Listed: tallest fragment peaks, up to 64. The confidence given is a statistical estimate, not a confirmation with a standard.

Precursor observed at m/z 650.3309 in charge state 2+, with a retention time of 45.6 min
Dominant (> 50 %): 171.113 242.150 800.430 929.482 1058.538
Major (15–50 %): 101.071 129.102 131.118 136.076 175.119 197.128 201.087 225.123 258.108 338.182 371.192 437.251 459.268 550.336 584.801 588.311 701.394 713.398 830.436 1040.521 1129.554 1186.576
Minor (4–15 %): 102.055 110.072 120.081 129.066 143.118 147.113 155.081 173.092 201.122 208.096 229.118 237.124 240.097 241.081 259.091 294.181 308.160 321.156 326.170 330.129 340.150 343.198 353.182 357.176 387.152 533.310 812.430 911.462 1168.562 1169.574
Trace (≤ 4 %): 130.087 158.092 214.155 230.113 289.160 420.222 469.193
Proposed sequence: LGAEESYIVYR (confidence 99%)
Mods: none; Intensity explained: 63%; Cleavages seen: 10 of 10; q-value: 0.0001; Precursor neutral mass: 1298.647 Da; Order not shown by the fragments: none
Fragment matches: 929.482 -> y7, 242.150 -> b3, 171.113 -> b2, 800.430 -> y6, 1186.576 -> y10, 175.119 -> y1, 550.336 -> y4, 371.192 -> b4, 437.251 -> y3, 713.398 -> y5, 258.108 -> GAE internal, 201.087 -> AE internal, 338.182 -> y2, 1129.554 -> y9, 136.076 -> imm. Y, 101.071 -> GA-CO internal, 129.066 -> GA internal, 173.092 -> AE-CO internal, 102.055 -> imm. E, 143.118 -> a2, 343.198 -> a4, 259.091 -> EE internal, 911.462 -> y7-H2O, 241.081 -> EE-H2O internal, 387.152 -> GAEE internal, 321.156 -> y2-NH3, 533.310 -> y4-NH3, 330.129 -> AEE internal, 240.097 -> GAE-H2O internal, 1168.562 -> y10-H2O, 353.182 -> b4-H2O, 158.092 -> y1-NH3, 214.155 -> a3, 420.222 -> y3-NH3
Apparently also in the isolation window: IQEVEIEGLNR [z=2] - 289.160 -> y2, 459.268 -> y4, 588.311 -> y5, 701.394 -> y6, 830.436 -> y7

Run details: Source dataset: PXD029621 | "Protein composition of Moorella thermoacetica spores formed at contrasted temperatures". Material from Moorella thermoacetica ATCC 39073 was analysed. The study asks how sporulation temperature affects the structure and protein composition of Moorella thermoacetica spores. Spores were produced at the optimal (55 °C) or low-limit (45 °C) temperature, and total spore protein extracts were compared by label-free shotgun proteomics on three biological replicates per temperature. enzyme=trypsin. Peptides were fragmented with HCD and the spectra were recorded on Exactive Plus.